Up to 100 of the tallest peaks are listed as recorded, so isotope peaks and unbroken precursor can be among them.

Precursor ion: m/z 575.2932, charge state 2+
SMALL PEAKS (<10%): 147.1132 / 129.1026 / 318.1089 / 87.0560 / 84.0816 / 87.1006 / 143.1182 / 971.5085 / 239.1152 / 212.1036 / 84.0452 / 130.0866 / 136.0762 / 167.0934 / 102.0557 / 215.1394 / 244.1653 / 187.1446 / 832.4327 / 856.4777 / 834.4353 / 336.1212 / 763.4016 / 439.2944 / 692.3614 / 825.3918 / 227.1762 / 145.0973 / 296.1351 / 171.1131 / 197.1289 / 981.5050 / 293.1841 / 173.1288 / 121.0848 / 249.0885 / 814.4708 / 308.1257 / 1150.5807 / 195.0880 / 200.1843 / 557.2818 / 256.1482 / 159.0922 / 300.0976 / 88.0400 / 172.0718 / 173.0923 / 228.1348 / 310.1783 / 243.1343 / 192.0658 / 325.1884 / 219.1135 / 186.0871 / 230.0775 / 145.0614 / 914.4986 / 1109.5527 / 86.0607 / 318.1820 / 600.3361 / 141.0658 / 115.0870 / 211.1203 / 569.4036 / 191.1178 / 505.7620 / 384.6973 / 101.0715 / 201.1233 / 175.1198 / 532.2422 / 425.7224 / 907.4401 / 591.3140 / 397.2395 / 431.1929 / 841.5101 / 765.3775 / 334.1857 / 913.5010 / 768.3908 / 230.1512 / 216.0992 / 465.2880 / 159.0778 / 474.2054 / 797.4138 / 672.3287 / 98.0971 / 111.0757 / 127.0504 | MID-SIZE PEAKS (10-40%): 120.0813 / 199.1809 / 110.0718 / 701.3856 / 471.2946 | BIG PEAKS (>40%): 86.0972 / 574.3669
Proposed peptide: [Formyl]-YGSLTEPNIK, 90%
Monoisotopic mass: 1148.5714 Da
Mass error: +0.4 ppm
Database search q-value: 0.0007
From protein: TonB-dependent Receptor Plug Domain (SAMN05444388_10978, A0A1M5S0F2)
Organism: Flavobacterium johnsoniae
Precursor neutral mass: 1148.572 Da
Ions assigned:
84.0452  imm. E-H2O
84.0816  imm. K-NH3
86.0972  imm. L/I
87.0560  imm. N
87.1006  imm. L/I isotope
102.0557  imm. E
127.0504  int GS-H2O
129.1026  y1-H2O
130.0866  y1-NH3
136.0762  imm. Y
145.0614  int GS
147.1132  y1
173.1288  int SL-CO
187.1446  int LT-CO
192.0658  b1
197.1289  int LT-H2O
201.1233  int SL
212.1036  int PN
215.1394  int LT
228.1348  int NI
249.0885  b2
308.1257  a3
318.1089  b3-H2O
325.1884  int PNI
336.1212  b3
431.1929  b4-H2O
471.2946  y4
532.2422  b5-H2O
600.3361  y5
701.3856  y6
814.4708  y7

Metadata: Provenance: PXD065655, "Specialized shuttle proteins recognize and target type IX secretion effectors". Sample from Flavobacterium johnsoniae. Conditions of this sample: strain: CJ1827 (streptomycin-resistant derivative of ATCC 17061); material: cell lysate; medium: Casitone Yeast Extract (CYE); extract: anti-GFP co-immunoprecipitation after DSSO cross-linking. Digestion: trypsin. The spectra were recorded on Q Exactive Plus. The peak lists were processed by MaxQuant, which moves fragments of known charge to their 1+ m/z.